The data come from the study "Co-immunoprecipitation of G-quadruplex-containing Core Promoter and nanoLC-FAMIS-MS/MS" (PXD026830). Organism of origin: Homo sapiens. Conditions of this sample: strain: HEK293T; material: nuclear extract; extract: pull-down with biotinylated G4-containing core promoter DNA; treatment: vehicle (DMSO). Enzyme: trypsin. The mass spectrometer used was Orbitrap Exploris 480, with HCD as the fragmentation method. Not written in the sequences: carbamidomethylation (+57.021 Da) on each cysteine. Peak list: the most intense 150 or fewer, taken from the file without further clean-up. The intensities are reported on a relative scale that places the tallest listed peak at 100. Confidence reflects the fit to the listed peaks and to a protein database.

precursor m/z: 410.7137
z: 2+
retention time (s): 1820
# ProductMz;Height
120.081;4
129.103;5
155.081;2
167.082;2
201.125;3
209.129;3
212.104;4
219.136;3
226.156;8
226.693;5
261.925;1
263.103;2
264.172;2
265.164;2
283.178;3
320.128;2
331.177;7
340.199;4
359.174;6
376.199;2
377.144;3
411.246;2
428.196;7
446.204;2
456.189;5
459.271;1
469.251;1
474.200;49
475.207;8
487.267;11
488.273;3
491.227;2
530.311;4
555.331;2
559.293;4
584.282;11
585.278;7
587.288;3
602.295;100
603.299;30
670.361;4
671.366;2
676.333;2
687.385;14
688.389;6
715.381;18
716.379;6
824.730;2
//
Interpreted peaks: 219.136 (y(2)) | 226.156 (b(2)) | 283.178 (b(3)) | 340.199 (b(4)) | 487.267 (b(5)) | 602.295 (b(6)) | 715.381 (b(7)) | 201.125 (y(2)-H2O) | 209.129 (b(2)-NH3) | 265.164 (b(3)-H2O) | 469.251 (b(5)-H2O) | 584.282 (b(6)-H2O) | 459.271 (a(5)) | 687.385 (a(7)) | 155.081 (internal PG) | 212.104 (internal PGG) | 263.103 (internal FD) | 320.128 (internal GFD) | 359.174 (internal PGGF) | 377.144 (internal GGFD) | 474.200 (internal PGGFD) | 587.288 (internal PGGFDI) | 120.081 (immonium F) | 475.207 (internal PGGFD isotope) | 488.273 (b(5) isotope) | 603.299 (b(6) isotope) | 688.389 (a(7) isotope) | 716.379 (b(7) isotope)
Candidate: KPGGFDIS [secure, 99%]
Modifications: none
Theoretical neutral mass: 819.4127 Da
Error: +0.2 ppm
Share of listed intensity explained: 82%
Protein: X-ray repair cross-complementing protein 6 (XRCC6, P12956)
Taxon: Homo sapiens
Observed mass: 819.413 Da
Peptide ends: one end was not made by the enzyme
Stretches of unproven order: K1-P2